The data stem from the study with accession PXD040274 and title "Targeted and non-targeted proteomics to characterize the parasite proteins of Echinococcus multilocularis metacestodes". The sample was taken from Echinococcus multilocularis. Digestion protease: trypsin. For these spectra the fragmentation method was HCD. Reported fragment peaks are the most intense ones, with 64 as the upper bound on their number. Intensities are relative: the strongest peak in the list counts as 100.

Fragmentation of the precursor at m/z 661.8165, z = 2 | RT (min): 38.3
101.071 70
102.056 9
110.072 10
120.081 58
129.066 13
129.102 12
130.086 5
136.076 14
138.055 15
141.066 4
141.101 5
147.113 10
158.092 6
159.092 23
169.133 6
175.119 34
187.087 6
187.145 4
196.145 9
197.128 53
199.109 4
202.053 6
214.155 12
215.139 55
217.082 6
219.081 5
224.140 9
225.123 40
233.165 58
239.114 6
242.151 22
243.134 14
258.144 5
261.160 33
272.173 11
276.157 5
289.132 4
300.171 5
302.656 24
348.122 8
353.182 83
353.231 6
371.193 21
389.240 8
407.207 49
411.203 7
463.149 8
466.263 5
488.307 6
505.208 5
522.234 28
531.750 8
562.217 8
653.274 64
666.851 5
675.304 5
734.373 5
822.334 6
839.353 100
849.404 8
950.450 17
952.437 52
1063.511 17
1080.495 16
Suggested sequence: ELQLWMDTMR (99%)
Elemental formula: C57H91N15O17S2
Precursor mass error: +1.9 ppm
Bond coverage: 7 of 9
Taxon: Echinococcus multilocularis
Order taken from the database: E1-L2, T8-M9
Identified fragments: 101.071 is immonium Q; 102.056 is a1+; 158.092 is y1-NH3+; 159.092 is immonium W; 175.119 is y1+; 214.155 is int LQ-CO; 215.139 is a2+; 217.082 is int DT; 225.123 is b2-H2O+; 242.151 is int LQ; 243.134 is b2+; 289.132 is y2-NH3+; 300.171 is int LW; 348.122 is int MDT; 353.182 is b3-H2O+; 371.193 is b3+; 407.207 is y3+; 466.263 is b4-H2O+; 505.208 is y4-NH3+; 522.234 is y4+; 531.750 is y8-H2O++; 653.274 is y5+; 822.334 is y6-NH3+; 839.353 is y6+; 952.437 is y7+; 1080.495 is y8+
Apparently also in the isolation window: LFITDMDVIEK (2+, m/z 662.35): 147.113 is y1+; 261.160 is b2+; 276.157 is y2+; 389.240 is y3+; 488.307 is y4+; 734.373 is y6+; 849.404 is y7+; 950.450 is y8+